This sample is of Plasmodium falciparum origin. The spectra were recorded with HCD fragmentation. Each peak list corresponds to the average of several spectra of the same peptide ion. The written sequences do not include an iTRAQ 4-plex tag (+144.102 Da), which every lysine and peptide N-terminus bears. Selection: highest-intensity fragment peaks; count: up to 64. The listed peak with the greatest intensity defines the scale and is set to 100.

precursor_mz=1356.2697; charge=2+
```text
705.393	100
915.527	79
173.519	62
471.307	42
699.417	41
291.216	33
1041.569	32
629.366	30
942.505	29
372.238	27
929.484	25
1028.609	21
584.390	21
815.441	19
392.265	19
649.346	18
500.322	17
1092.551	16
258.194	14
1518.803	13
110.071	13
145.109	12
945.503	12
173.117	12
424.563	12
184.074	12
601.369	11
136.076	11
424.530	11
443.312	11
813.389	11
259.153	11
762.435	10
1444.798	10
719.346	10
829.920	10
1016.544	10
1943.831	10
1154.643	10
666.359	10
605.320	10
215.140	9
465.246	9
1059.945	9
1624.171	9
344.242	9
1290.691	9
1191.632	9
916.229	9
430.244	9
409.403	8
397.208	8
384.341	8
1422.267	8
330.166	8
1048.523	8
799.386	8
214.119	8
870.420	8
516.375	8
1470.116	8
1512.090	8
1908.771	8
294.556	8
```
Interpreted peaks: tag ion = 145.109, int(NV) = 214.119, int(TL) = 215.140, b1 = 259.153, y1 = 291.216, int(TLD) = 330.166, a2 = 344.242, b2 = 372.238, y2 = 392.265, a3 = 443.312, b3 = 471.307, b4 = 584.390, b5 = 699.417, y5 = 705.393, y7 = 915.527, b7 = 942.505, y8 = 1028.609, b8 = 1041.569, b9 = 1154.643, y12 = 1444.798
Candidate peptides: {"NLVIDENVILSTLDIPLPSETK": "99%"}
Explained intensity: 49% | Bond coverage: 14 of 21 | Stretches of unproven order: E6-N7, S11-D14, P16-L17, P18-E20